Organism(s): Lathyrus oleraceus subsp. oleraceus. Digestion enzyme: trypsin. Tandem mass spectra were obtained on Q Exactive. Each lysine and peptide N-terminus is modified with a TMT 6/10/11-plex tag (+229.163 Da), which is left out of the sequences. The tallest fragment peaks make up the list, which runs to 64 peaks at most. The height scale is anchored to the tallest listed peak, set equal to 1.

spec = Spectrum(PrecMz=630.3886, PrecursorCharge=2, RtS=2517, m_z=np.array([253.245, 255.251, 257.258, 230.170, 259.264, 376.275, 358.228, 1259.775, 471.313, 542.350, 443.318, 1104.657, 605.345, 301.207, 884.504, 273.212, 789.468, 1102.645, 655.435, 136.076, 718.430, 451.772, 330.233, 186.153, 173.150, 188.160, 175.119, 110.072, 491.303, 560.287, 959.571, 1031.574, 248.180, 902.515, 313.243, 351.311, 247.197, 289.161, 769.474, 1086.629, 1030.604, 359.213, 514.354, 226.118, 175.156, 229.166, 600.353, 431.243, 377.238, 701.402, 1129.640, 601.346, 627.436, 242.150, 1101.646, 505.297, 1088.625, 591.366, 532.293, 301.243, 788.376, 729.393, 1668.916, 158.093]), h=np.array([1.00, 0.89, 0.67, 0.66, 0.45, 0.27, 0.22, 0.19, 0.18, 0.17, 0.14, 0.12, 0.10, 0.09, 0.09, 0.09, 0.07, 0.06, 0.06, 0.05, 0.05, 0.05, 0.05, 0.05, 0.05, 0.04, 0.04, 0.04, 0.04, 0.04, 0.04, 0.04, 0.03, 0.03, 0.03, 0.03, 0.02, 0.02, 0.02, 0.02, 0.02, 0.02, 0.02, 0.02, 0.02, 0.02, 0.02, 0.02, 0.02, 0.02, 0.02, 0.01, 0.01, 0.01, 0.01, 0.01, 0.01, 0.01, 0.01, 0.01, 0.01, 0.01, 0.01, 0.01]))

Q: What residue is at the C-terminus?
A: Lysine, K.

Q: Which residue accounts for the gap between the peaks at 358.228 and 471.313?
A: The separation is 113.085, consistent with leucine or isoleucine (L/I) at residue mass 113.084.

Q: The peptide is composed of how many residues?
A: Number of residues: 8.

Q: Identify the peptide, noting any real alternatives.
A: AGIALNDK
Certainty: near certain
Close rivals: none

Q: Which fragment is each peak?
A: 230.170 (whole tag) | 242.150 (int. GIA) | 273.212 (a1) | 301.207 (b1) | 330.233 (a2) | 358.228 (b2) | 376.275 (y1) | 443.318 (a3) | 471.313 (b3) | 491.303 (y2) | 514.354 (a4) | 542.350 (b4) | 605.345 (y3) | 627.436 (a5) | 655.435 (b5) | 701.402 (y4-NH3) | 718.430 (y4) | 769.474 (b6) | 789.468 (y5) | 884.504 (b7) | 959.571 (y7) | 1259.775 (precursor)

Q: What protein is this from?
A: Glyceraldehyde-3-phosphate dehydrogenase, cytosolic (GAPC1, P34922, Pisum sativum), residues 302 to 309 (shared; other genes: 1).

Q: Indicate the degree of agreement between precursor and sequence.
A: Theoretical m/z = 630.3898, thus error = -1.9 ppm.